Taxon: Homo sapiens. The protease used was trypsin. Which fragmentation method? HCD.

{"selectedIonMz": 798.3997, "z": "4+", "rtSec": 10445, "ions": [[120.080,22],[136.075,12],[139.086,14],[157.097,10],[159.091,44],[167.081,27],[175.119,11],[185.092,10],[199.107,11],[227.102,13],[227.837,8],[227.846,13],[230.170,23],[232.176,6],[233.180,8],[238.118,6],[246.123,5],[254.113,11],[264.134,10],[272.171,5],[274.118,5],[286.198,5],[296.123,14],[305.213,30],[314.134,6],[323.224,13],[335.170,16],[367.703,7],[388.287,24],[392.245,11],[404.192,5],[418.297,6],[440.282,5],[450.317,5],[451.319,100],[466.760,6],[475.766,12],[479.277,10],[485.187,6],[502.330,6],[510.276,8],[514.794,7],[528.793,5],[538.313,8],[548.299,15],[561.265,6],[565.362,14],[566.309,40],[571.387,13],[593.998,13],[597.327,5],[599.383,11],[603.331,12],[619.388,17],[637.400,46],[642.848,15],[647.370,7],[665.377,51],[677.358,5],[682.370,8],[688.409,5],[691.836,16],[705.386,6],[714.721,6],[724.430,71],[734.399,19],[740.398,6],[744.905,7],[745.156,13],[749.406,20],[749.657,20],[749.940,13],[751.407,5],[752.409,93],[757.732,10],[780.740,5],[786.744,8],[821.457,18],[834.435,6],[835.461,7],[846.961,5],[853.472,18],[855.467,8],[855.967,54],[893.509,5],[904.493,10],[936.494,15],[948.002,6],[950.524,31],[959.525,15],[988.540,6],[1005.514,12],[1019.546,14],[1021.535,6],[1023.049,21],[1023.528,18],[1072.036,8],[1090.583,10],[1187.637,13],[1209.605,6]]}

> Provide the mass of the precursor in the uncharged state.
Result 3189.570 Da; calc: (m/z − 1.00728) × 4.

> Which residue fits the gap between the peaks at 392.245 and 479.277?
Peak-to-peak difference 87.032; matches serine (S), residue mass 87.032.

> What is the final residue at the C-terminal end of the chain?
K, that is, lysine.

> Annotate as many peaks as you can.
157.10 is int. SP-CO | 159.09 is immonium W | 167.08 is int. SP-H2O | 185.09 is int. SP | 199.11 is int. PE-CO | 227.10 is int. PE | 246.12 is int. SW-CO | 274.12 is int. SW | 296.12 is int. PES-H2O | 305.21 is tag ion | 314.13 is int. PES | 392.25 is b1 | 451.32 is y1 | 466.76 is y5-H2O++ | 475.77 is y5++ | 479.28 is b2 | 510.28 is y6-H3PO4++ | 538.31 is a3 | 548.30 is b3-H2O | 566.31 is b3 | 619.39 is y2-H2O | 637.40 is y2 | 642.85 is y9-H3PO4++ | 647.37 is b4-H2O | 665.38 is b4 | 691.84 is y9++ | 724.43 is y3 | 734.40 is b5-H2O | 752.41 is b5 | 821.46 is b10++ | 835.46 is y4-H2O | 853.47 is y4 | 855.97 is b11-H3PO4++ | 904.49 is b12-H3PO4++ | 936.49 is b7 | 950.52 is y5 | 988.54 is b14-H3PO4++ | 1005.51 is b8-H2O | 1019.55 is y6-H3PO4 | 1023.53 is b8 | 1072.04 is b15-H3PO4++ | 1090.58 is y7-H3PO4 | 1187.64 is y8-H3PO4 | 1209.61 is b9

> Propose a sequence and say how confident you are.
1) [TMTpro]-SSSVSPSSWK[TMTpro]S[Phospho]PPAS[Phospho]PESWK[TMTpro] (confidence 99%)

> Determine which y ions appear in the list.
y1, y2, y3, y4, y5 and y9.

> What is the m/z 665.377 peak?
The signal at m/z 665.377 is annotated b4: the first 4 residues (SSSV), charge 1+.

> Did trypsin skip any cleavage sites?
Missed cleavage count: 1; located after K10.

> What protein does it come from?
Chromosome alignment-maintaining phosphoprotein 1 (CHAMP1, Q96JM3), residues 372 to 391.